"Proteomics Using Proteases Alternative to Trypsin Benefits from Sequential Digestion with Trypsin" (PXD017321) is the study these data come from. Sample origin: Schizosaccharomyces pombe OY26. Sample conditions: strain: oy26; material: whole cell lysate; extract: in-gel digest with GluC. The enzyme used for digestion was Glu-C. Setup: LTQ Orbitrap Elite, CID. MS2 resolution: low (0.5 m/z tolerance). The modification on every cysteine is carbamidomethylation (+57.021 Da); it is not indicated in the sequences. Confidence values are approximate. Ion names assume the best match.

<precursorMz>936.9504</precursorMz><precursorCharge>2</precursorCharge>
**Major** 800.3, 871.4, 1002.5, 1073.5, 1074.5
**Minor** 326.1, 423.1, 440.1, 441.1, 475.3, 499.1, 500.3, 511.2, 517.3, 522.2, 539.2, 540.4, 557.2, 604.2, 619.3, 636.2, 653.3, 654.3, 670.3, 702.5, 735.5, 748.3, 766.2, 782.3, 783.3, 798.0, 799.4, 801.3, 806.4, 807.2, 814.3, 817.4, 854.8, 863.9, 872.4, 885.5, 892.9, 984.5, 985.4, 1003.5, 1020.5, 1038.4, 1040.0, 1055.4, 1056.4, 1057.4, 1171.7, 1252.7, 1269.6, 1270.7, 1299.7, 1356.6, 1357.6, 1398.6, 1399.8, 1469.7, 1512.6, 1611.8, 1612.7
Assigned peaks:
ion	m/z
y4	475.3
y5 +E	604.2
y7 +PV	800.3
y8 +A	871.4
y10 +NA	1056.4
y12 +KD	1299.7
y13 +G	1356.6
y14 +I	1469.7
b5	517.3
b8 +GKD	817.4
b10 +NA	1002.5
b11 +A	1073.5
b13 +PV	1269.6
b14 +E	1398.6
b15 +N	1512.6
b16 +V	1611.8
b16++	806.4
y7-H2O	782.3
y7-NH3	783.3
y10-H2O	1038.4
b5-H2O	499.1
b5-NH3	500.3
b6-NH3	557.2
b10-H2O	984.5
b10-NH3	985.4
b11-H2O	1055.4
b13-NH3	1252.7
y13-H2O++ or y13-NH3++	670.3
y7 M+1	801.3
y8 M+1	872.4
b10 M+1	1003.5
y10 M+1	1057.4
b11 M+1	1074.5
b13 M+1	1270.7
y13 M+1	1357.6
b14 M+1	1399.8
b16 M+1	1612.7
Ranked matches:
1. TSSQIGKDNAAPVENVNE 99%
Modified residues: none | Elemental formula: C76H125N23O32 | Precursor error: +0.1 ppm | Share of listed intensity explained: 80% | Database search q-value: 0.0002 | Protein's organism: Schizosaccharomyces pombe | Observed mass: 1871.886 Da